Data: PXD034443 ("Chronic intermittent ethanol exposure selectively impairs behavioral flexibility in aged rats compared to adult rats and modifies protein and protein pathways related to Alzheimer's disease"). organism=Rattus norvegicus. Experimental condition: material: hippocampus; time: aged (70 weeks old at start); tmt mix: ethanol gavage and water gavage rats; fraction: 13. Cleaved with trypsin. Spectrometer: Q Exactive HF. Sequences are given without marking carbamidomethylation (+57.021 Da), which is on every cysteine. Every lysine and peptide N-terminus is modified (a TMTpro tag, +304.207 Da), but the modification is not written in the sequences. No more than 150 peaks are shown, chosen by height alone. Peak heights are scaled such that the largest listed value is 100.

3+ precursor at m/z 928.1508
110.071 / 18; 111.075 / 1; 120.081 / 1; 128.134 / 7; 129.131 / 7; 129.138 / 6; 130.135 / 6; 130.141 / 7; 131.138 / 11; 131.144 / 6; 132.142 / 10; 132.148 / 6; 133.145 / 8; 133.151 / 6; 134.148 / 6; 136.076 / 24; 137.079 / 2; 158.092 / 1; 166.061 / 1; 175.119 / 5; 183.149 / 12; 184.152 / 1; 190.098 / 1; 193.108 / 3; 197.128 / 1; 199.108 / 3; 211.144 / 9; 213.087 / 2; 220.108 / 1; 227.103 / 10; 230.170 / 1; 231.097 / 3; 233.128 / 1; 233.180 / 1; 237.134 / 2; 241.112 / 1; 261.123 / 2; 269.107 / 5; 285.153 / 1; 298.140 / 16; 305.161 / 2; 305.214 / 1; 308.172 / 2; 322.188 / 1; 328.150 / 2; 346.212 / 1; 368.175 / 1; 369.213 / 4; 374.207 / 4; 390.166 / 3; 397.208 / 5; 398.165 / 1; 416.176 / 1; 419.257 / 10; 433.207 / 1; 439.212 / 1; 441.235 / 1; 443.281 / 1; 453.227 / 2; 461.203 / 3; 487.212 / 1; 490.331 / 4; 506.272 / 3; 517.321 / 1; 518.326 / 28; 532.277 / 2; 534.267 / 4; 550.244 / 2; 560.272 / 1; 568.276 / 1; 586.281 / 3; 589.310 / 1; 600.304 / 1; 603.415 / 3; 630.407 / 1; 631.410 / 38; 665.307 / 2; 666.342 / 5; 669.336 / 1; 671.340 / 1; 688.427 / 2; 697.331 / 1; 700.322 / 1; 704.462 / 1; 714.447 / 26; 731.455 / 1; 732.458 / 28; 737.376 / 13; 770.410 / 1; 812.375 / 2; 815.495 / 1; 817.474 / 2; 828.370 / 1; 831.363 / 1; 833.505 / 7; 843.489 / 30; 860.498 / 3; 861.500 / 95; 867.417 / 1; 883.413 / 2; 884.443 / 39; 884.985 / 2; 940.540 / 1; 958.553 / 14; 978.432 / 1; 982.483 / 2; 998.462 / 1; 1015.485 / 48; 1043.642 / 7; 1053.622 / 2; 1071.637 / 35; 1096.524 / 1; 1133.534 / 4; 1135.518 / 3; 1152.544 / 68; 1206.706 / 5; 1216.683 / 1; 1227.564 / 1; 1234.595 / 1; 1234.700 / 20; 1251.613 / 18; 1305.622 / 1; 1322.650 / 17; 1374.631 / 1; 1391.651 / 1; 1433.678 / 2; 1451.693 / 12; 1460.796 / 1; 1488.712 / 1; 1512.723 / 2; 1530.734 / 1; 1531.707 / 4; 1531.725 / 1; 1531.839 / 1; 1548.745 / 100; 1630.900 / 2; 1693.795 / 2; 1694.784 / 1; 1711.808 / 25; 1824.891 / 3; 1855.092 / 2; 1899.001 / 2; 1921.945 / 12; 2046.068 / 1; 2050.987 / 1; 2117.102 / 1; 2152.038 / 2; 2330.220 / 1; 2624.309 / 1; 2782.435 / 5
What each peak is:
| m/z | ion |
|---|---|
| 175.119 | y1 +R |
| 322.188 | y2 +F |
| 453.227 | y3 +M |
| 666.342 | y5 +VN |
| 737.376 | y6 +A |
| 884.443 | y7 +F |
| 1015.485 | y8 +M |
| 1152.544 | y9 +H |
| 1251.613 | y10 +V |
| 1322.650 | y11 +A |
| 1451.693 | y12 +E |
| 1548.745 | y13 +P |
| 1711.808 | y14 +Y |
| 1824.891 | y15 +I |
| 1921.945 | y16 +P |
| 2050.987 | y17 +E |
| 2152.038 | y18 +T |
| 419.257 | b1 +N |
| 518.326 | b2 +V |
| 631.410 | b3 +I |
| 732.458 | b4 +T |
| 861.500 | b5 +E |
| 958.553 | b6 +P |
| 1071.637 | b7 +I |
| 1234.700 | b8 +Y |
| 1460.796 | b10 +PE |
| 1531.839 | b11 +A |
| 1630.900 | b12 +V |
| 1899.001 | b14 +HM |
| 2046.068 | b15 +F |
| 2117.102 | b16 +A |
| 2330.220 | b18 +VN |
| 158.092 | y1-NH3 |
| 305.161 | y2-NH3 |
| 550.244 | y4-NH3 |
| 867.417 | y7-NH3 |
| 998.462 | y8-NH3 |
| 1135.518 | y9-NH3 |
| 1234.595 | y10-NH3 |
| 1305.622 | y11-NH3 |
| 1433.678 | y12-H2O |
| 1530.734 | y13-H2O |
| 1531.707 | y13-NH3 |
| 1693.795 | y14-H2O |
| 714.447 | b4-H2O |
| 843.489 | b5-H2O |
| 940.540 | b6-H2O |
| 1053.622 | b7-H2O |
| 1216.683 | b8-H2O |
| 490.331 | a2 |
| 603.415 | a3 |
| 704.462 | a4 |
| 833.505 | a5 |
| 1043.642 | a7 |
| 1206.706 | a8 |
| 2782.435 | prec |
| 183.149 | internal-PI-CO |
| 199.108 | internal-EP-CO |
| 211.144 | internal-PI |
| 213.087 | internal-TE-H2O |
| 227.103 | internal-EP |
| 231.097 | internal-TE |
| 233.128 | internal-YP-CO |
| 237.134 | internal-VH |
| 241.112 | internal-HM-CO |
| 261.123 | internal-YP |
| 269.107 | internal-HM |
| 285.153 | internal-AVN |
| 298.140 | internal-PEA |
| 308.172 | internal-AVH |
| 328.150 | internal-TEP |
| 368.175 | internal-VHM |
| 374.207 | internal-PIY |
| 390.166 | internal-YPE |
| 397.208 | internal-PEAV |
| 416.176 | internal-HMF |
| 439.212 | internal-AVHM |
| 441.235 | internal-ITEP |
| 461.203 | internal-YPEA |
| 487.212 | internal-HMFA |
| 534.267 | internal-PEAVH |
| 600.304 | internal-PIYPE |
| 665.307 | internal-PEAVHM |
| 671.340 | internal-PIYPEA |
| 110.071 | immonium H |
| 120.081 | immonium F |
| 136.076 | immonium Y |
| 305.214 | tag ion |
| 128.134 | reporter ion |
| 129.131 | reporter ion |
| 129.138 | reporter ion |
| 130.135 | reporter ion |
| 130.141 | reporter ion |
| 131.138 | reporter ion |
| 131.144 | reporter ion |
| 132.142 | reporter ion |
| 132.148 | reporter ion |
| 133.145 | reporter ion |
| 133.151 | reporter ion |
| 134.148 | reporter ion |
| 111.075 | immonium H 13C |
| 137.079 | immonium Y 13C |
| 184.152 | internal-PI-CO 13C |
| 1531.725 | y13-H2O 13C |
| 1694.784 | y14-H2O 13C |
Sequences that fit:
1. NVITEPIYPEAVHMFAVNMFR (near certain, 99%)
Modified residues: only the fixed ones | Formula: C122[13C]7H197N29[15N]2O33S2 | Intensity explained: 94% | Backbone bonds with an ion: 19 of 20 | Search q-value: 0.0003 | Taxon: Rattus norvegicus | Measured neutral mass: 2781.431 Da | Order not shown by the fragments: V17-N18